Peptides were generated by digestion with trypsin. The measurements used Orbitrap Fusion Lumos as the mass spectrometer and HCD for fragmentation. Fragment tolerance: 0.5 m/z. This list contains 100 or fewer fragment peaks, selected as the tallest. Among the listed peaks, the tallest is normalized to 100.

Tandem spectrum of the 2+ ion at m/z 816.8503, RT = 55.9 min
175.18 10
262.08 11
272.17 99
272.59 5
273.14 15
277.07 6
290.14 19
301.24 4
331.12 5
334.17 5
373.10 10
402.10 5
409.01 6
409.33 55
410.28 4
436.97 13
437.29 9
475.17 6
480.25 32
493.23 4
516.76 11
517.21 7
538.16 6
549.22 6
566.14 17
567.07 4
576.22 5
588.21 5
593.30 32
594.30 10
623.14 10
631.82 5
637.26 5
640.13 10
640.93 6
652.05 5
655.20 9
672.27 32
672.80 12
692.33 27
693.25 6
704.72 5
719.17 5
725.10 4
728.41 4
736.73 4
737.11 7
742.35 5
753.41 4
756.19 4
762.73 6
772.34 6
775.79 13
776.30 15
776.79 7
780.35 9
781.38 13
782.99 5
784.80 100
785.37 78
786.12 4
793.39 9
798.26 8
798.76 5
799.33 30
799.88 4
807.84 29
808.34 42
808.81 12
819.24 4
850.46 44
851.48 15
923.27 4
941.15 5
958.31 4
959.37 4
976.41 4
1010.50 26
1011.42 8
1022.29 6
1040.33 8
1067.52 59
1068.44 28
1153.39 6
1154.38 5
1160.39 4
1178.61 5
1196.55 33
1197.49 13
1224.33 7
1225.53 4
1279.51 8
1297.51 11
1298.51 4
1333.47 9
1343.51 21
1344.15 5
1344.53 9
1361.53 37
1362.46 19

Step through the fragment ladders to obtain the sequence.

The precursor m/z of 816.8503 at charge 2+ translates to a neutral mass of 1631.686 Da.

With water plus a proton (19.018) as the starting point, the y ladder from the C-terminus reads:
y1 175.18: +156.16 = R
y2 272.17: +96.99 = P
y3 409.33: +137.16 = H
y4 480.25: +70.92 = A
y5 593.30: +113.05 = L/I
y6 692.33: +99.03 = V
y7 793.39: +101.06 = T
y8 850.46: +57.07 = G
y9 1010.50: +160.04 = C(+57.02)
y10 1067.52: +57.02 = G
y11 1196.55: +129.03 = E
Spacing between the final y ion and MH+: 436.14 = a gap, left open

b ladder, starting at 1.007 for a proton, read from the N-terminus:
b2 290.14: +289.13 = a gap (could be C(+57.02) + E, in either order)
b3 436.97: +146.83 = a gap consistent with F, or M(+15.99)
b4 566.14: +129.17 = E
b5 623.14: +57.00 = G
b? 941.15: +318.01 = a gap, left open
b? 1040.33: +99.18 = V
b? 1153.39: +113.06 = L/I
b? 1224.33: +70.94 = A
b? 1361.53: +137.20 = H
Spacing between the final b ion and MH+ minus water: 253.15 = a gap (could be P + R, in either order)

The steps fix (289.13 Da)(146.83 Da)EGC(cam)GTVLAHPR, where a mass stands for residues that they leave open. L = Leu or Ile.

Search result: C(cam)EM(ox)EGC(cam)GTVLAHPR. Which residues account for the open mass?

289.13 Da is C(cam)E, whose residues add up to 289.073.
146.83 Da is M(ox), whose residues add up to 147.035.
The peptide's calculated mass is 1631.685 Da.

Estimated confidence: high, 99%
Labelled peaks: 175.18 (y1+) | 262.08 (a2+) | 272.17 (y2+) | 290.14 (b2+) | 409.01 (a3+) | 409.33 (y3+) | 410.28 (y3+ isotope) | 436.97 (b3+) | 480.25 (y4+) | 538.16 (a4+) | 566.14 (b4+) | 567.07 (b4+ isotope) | 576.22 (y5-NH3+) | 593.30 (y5+) | 594.30 (y5+ isotope) | 623.14 (b5+) | 672.27 (y12++) | 692.33 (y6+) | 693.25 (y6+ isotope) | 793.39 (y7+) | 807.84 (p-H2O++) | 850.46 (y8+) | 851.48 (y8+ isotope) | 923.27 (b8-H2O+) | 941.15 (b8+) | 1010.50 (y9+) | 1011.42 (y9+ isotope) | 1022.29 (b9-H2O+) | 1040.33 (b9+) | 1067.52 (y10+) | 1068.44 (y10+ isotope) | 1153.39 (b10+) | 1154.38 (b10+ isotope) | 1178.61 (y11-H2O+) | 1196.55 (y11+) | 1197.49 (y11+ isotope) | 1224.33 (b11+) | 1225.53 (b11+ isotope) | 1333.47 (a12+) | 1343.51 (y12+ or b12-H2O+) | 1361.53 (b12+) | 1362.46 (b12+ isotope)